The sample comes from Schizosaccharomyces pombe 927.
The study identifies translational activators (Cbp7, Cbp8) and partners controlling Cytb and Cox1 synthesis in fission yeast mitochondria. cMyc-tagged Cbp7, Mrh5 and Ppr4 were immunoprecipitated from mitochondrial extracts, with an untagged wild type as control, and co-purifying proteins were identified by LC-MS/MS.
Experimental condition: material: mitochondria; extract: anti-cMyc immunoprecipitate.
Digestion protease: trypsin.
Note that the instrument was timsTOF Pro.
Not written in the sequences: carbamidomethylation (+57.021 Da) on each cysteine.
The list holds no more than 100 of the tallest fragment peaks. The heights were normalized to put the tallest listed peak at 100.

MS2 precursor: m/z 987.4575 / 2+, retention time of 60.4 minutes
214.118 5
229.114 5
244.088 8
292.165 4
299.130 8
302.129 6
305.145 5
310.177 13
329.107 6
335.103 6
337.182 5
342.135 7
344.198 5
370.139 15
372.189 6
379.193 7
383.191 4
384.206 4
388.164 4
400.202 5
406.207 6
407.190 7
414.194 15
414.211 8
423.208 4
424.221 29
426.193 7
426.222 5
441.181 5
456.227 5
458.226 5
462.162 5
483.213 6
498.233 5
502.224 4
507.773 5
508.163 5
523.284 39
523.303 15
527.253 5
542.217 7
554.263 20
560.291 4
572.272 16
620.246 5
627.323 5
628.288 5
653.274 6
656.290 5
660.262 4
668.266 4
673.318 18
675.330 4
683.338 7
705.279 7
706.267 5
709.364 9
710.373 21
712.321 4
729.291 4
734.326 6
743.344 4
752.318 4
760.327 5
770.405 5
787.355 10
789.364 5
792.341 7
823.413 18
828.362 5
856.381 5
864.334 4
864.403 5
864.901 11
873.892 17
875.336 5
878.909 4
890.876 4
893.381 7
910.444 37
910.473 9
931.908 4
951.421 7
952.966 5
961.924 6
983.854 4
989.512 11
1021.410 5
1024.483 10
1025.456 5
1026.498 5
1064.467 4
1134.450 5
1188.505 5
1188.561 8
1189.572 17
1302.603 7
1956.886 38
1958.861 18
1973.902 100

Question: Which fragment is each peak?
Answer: 229.11 [b2+], 292.17 [y2-H2O+], 310.18 [y2+], 388.16 [internal SNW], 400.20 [internal NWV], 406.21 [y3-H2O+], 407.19 [y3-NH3+], 414.19 [b4+], 424.22 [y3+], 483.21 [b5-H2O+], 523.28 [y4+], 554.26 [b6-H2O+], 572.27 [b6+], 656.29 [b7-NH3+], 673.32 [b7+], 709.36 [y5+], 787.36 [b8+], 823.41 [y6+], 864.40 [y15-H2O++], 864.90 [y15-NH3++], 910.44 [y7+], 1024.48 [y8+], 1064.47 [b10+], 1134.45 [b11-NH3+], 1973.90 [precursor+]

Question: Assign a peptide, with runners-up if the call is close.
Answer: {"LDQGSATNYNSNWVNYK": "very strong, 99%"}

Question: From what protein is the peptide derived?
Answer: Uncharacterized protein C119.09c (SPBC119.09c, O42901), residues 26 to 42.

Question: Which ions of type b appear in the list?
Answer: b2, b4, b6, b7, b8 and b10.

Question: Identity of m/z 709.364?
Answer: m/z 709.364 is due to y5+, that is, the last 5 residues (WVNYK), charge 1+.